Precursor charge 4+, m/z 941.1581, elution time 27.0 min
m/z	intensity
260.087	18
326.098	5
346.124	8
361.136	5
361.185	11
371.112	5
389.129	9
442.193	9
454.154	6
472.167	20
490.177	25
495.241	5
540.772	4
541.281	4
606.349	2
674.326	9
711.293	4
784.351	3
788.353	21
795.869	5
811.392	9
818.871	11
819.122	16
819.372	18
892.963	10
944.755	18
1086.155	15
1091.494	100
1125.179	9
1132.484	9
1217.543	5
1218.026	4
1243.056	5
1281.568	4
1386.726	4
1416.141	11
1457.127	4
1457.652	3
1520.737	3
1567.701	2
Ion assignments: 260.087 = b3, 346.124 = internal DET, 361.136 = a4, 361.185 = y3, 389.129 = b4, 442.193 = internal PGSEA, 472.167 = b5-H2O, 490.177 = b5, 674.326 = y13^2, 788.353 = y8, 795.869 = y15^2, 1091.494 = y32^3, 1125.179 = y33^3, 1132.484 = y21^2, 1217.543 = y23^2, 1281.568 = y24^2, 1416.141 = y27^2
Sequences that fit:
* SGDETPGSEAPGDKAVEEQGDDQDSEKSKPAGSDGER [probable]
Mods: none; Elemental formula: C148H233N45O70; Matched intensity: 63%; Source protein: Heterogeneous nuclear ribonucleoprotein U-like protein 2 (Hnrnpul2, Q00PI9); Organism: Mus musculus

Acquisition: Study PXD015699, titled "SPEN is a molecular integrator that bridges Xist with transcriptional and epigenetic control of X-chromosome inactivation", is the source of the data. This one is from Mus musculus. Proteins were proteolysed with trypsin. Data were collected with HCD fragmentation on Q Exactive HF-X.